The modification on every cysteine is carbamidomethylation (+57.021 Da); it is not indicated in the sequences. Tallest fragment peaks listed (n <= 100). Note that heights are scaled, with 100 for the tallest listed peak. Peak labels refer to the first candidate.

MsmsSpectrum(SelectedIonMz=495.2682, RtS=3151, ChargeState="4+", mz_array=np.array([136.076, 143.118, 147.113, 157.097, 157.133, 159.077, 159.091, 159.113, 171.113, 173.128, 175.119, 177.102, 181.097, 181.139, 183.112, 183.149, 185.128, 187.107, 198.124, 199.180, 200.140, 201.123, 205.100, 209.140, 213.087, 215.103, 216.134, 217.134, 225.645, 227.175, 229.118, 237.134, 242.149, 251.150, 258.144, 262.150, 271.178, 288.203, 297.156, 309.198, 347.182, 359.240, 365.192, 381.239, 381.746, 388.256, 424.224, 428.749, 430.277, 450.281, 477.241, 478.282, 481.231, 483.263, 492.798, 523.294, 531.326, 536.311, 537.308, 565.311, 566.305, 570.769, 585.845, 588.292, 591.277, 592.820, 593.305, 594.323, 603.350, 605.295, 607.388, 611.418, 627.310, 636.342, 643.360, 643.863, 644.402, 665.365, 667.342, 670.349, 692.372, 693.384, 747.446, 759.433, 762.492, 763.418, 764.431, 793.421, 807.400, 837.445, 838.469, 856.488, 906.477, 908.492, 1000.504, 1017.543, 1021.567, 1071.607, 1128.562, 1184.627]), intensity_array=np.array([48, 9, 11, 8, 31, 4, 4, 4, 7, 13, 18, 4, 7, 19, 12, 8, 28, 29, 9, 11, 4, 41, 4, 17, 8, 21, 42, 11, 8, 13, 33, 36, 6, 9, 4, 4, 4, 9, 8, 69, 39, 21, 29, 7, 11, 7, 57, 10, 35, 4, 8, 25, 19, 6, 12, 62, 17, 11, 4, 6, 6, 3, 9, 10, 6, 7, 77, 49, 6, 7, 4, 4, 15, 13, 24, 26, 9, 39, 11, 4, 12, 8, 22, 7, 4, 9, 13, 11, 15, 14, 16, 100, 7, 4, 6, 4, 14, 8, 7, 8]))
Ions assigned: 175.12 [y1], 288.20 [y2], 359.24 [y3], 430.28 [y4], 531.33 [y5], 759.43 [y7], 856.49 [y8], 428.75 [y8++], 492.80 [y9++], 1071.61 [y10], 536.31 [y10++], 585.85 [y11++], 643.36 [y12++], 237.13 [b2], 365.19 [b3], 478.28 [b4], 593.31 [b5], 297.16 [b5++], 692.37 [b6], 807.40 [b7], 906.48 [b8], 667.34 [b12++], 271.18 [y2-NH3], 347.18 [b3-H2O], 209.14 [a2], 450.28 [a4], 565.31 [a5], 643.86 [y12++ isotope]
Candidate: HVQIDVDVSKPDLTAALR as its M+1 isotope - fairly high
Calculated mass: 1976.0691 Da; Source protein: Vimentin (VIM, P08670); Residues: 253-270; Species: Homo sapiens; Residues the ladder does not order: H1-V2

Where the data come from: Sampled organism(s): Homo sapiens. Ion dissociation was performed by HCD.